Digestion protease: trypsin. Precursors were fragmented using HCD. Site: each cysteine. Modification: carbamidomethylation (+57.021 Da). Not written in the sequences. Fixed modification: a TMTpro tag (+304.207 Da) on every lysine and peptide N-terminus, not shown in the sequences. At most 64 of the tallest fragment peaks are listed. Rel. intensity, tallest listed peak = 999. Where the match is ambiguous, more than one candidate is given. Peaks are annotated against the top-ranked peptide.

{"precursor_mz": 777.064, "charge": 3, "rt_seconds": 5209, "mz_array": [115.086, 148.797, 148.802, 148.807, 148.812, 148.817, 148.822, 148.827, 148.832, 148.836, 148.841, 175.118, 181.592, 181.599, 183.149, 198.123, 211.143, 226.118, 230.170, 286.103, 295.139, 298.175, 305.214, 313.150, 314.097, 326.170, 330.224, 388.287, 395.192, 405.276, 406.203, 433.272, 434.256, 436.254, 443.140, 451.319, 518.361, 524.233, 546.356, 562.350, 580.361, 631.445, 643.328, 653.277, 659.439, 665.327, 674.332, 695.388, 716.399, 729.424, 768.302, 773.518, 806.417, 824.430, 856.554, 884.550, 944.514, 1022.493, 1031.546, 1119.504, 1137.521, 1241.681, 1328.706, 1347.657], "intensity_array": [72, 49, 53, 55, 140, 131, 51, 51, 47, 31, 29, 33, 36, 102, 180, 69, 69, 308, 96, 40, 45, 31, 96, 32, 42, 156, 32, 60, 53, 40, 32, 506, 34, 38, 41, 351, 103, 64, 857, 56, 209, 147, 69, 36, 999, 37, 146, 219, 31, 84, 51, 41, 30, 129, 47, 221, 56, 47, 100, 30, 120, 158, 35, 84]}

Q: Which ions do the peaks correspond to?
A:
b3	659.44
b2	546.36
b1	433.27
y1	451.32
int PQ	226.12
b5	884.55
y3	695.39
y2	580.36
int IP-CO	183.15
int PLD	326.17
a3	631.45
y9-H3PO4++	674.33
y4	824.43
y7-H3PO4	1137.52
a2	518.36
tag ion	305.21
y9-H3PO4	1347.66
int IP	211.14
int PQ-CO	198.12
y2-H2O	562.35
a5	856.55
y6-H3PO4	1022.49
a1	405.28
int IPQP	436.25
y4-H2O	806.42

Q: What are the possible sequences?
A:
1) QLIPQPLDS(ph)EEDEK, confident, 99%